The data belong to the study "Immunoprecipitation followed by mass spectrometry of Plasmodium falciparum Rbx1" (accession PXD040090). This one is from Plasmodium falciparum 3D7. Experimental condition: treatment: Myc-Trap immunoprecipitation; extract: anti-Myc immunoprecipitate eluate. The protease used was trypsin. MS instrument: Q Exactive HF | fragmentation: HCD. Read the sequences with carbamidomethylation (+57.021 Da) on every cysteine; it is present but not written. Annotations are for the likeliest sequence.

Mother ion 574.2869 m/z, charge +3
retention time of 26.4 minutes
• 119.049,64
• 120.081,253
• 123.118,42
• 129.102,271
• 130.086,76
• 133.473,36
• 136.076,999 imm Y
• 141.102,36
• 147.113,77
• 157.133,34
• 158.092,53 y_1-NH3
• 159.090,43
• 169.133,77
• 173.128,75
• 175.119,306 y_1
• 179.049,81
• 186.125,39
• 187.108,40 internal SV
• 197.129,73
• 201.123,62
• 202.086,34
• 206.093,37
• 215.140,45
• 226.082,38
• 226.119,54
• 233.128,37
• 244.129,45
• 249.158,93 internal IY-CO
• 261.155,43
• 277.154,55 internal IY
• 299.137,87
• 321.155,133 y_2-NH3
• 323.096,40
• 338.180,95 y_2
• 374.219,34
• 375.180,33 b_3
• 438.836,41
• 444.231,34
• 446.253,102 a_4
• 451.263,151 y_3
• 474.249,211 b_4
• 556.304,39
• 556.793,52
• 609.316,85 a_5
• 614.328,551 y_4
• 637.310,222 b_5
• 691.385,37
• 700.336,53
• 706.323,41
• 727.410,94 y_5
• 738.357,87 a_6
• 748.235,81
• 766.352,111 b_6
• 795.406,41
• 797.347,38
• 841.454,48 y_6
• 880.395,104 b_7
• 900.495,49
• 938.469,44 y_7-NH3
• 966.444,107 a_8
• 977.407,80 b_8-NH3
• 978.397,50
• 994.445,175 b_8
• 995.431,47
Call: RMSVYENNIYIYR
Probability correct: 0.99
PTMs: none
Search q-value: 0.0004
Protein's organism: Plasmodium falciparum
Precursor neutral mass: 1719.839 Da
Residues whose order the peaks leave open: R1-S3